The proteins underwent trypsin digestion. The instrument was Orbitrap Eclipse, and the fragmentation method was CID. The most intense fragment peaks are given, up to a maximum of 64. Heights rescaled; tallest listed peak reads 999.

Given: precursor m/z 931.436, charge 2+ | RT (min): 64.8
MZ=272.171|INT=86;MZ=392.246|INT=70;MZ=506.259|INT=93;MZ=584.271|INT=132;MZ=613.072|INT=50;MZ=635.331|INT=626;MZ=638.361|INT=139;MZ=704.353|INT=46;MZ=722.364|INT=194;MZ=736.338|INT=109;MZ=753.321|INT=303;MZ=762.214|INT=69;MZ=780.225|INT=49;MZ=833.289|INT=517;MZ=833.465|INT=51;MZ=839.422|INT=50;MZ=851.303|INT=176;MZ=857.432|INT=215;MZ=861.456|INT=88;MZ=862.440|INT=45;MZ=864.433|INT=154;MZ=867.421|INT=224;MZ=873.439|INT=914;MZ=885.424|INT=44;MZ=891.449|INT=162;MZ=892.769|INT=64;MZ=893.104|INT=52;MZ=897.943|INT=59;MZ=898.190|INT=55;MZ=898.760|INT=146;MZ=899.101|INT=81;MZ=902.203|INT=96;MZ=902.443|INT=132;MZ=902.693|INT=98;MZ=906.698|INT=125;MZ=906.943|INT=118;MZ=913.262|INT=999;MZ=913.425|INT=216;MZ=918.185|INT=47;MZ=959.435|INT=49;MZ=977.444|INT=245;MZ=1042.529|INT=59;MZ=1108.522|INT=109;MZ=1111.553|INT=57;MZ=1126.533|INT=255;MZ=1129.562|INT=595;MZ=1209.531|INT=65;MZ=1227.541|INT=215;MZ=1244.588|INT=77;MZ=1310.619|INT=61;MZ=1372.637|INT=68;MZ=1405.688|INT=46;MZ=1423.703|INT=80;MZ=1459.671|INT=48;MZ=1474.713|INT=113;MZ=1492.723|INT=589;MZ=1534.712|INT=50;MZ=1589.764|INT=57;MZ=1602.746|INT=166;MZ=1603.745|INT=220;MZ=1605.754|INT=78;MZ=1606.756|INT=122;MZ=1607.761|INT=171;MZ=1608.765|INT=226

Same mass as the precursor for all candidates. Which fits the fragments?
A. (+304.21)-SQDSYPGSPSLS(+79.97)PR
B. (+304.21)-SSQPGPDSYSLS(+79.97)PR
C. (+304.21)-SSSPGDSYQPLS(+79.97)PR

(+304.21)-SQDSYPGSPSLS(+79.97)PR, candidate A.

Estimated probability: 0.99
Fragment assignments: 272.17 = y2 | 392.25 = b1 | 635.33 = b3 | 638.36 = y6-H3PO4 | 704.35 = b4-H2O | 722.36 = b4 | 736.34 = y6 | 857.43 = a5 | 867.42 = b5-H2O | 885.42 = b5 | 959.44 = y9-H2O | 977.44 = y9 | 1042.53 = y10-H3PO4 | 1108.52 = b8-H2O | 1126.53 = b8 | 1129.56 = y11-H3PO4 | 1209.53 = y11-H2O | 1227.54 = y11 | 1244.59 = y12-H3PO4 | 1310.62 = b10 | 1372.64 = y13-H3PO4 | 1405.69 = b11-H2O | 1423.70 = b11 | 1492.72 = b12-H3PO4 | 1589.76 = b13-H3PO4